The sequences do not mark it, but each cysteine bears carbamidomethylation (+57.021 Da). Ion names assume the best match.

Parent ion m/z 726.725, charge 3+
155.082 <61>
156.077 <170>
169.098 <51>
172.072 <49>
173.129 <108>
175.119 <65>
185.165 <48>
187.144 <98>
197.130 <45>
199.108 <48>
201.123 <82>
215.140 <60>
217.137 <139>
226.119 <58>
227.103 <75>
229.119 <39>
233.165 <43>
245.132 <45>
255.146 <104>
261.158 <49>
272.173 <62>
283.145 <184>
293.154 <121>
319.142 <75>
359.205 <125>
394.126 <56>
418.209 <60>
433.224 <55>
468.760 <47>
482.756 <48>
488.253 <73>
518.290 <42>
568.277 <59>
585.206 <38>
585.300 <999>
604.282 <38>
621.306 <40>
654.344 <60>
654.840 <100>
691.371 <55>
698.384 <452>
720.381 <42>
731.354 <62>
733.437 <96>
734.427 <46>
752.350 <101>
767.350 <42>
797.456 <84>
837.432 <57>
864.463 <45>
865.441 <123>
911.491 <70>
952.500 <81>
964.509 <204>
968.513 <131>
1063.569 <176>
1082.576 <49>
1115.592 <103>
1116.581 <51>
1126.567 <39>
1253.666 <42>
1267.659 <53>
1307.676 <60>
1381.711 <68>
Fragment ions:
172.072 int. GN
175.119 y1+
199.108 int. PE-CO
217.137 a2+
227.103 int. PE
245.132 b2+
255.146 y2-NH3+
272.173 y2+
293.154 y5++
319.142 int. FGN
359.205 y3+
418.209 int. VFGN
433.224 b7++
482.756 b8++
488.253 y4+
568.277 y5-NH3+
585.300 y5+
698.384 y6+
752.350 b6+
797.456 y7+
837.432 b15-NH3++
865.441 b7+
911.491 y8+
964.509 b8+
968.513 y9+
1063.569 b9+
1115.592 y10+
1267.659 b11+
1381.711 b12+
Leading candidate: MLQNQHLVVFGNVLPESPR
How sure: 0.99
PTMs: none | Chemical formula: C97H156N28O27S | Theoretical neutral mass: 2177.1415 Da | Backbone bonds with an ion: 14 of 18 | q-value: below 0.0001 | Observed mass: 2177.153 Da

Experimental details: Apparently 1 µg total protein injected on a Q Exactive with a 12 cm column at room temperature; acetic acid may have been used in extraction. Digestion of the proteins employed trypsin. Fragmentation = HCD.